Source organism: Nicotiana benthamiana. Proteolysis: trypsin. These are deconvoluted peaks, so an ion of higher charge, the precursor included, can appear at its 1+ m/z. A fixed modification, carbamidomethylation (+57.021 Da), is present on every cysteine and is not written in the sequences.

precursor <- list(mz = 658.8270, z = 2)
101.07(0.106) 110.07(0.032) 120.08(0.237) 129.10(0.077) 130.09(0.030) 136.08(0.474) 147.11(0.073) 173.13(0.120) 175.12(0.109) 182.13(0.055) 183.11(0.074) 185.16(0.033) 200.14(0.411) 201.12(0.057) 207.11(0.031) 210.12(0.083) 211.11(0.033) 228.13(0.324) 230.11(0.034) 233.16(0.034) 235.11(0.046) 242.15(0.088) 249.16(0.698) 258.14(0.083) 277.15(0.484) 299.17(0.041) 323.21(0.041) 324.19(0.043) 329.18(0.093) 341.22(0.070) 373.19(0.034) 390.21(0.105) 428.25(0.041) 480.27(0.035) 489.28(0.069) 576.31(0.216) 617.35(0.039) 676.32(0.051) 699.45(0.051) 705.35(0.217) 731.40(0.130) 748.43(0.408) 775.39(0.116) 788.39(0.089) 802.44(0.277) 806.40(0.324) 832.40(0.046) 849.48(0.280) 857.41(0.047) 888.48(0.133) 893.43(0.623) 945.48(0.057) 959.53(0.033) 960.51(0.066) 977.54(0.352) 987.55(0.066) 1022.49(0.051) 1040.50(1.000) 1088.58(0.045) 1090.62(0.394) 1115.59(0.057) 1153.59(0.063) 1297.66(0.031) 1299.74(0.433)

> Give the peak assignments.
y1 (175.12), y4 (390.21), y5 (489.28), y6 (576.31), y7 (705.35), y8 (806.40), y9 (893.43), y10 (1040.50), y11 (1153.59), b2 (277.15), y8-H2O (788.39), y10-H2O (1022.49), a2 (249.16), int FS-CO (207.11), int FS (235.11), int SVA (258.14), Imm-F (120.08), Imm-Y (136.08)

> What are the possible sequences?
#1 YLFSTESVASGR: near certain, 99%

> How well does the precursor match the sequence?
The m/z calculates to 658.8277, so the error is -1.0 ppm.

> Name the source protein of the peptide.
V-type proton ATPase subunit F (LOC104226499, A0A1U7WDT2, Nicotiana sylvestris), residues 118 to 129 (not unique: other genes encoding it, 4).

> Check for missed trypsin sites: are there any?
It has none.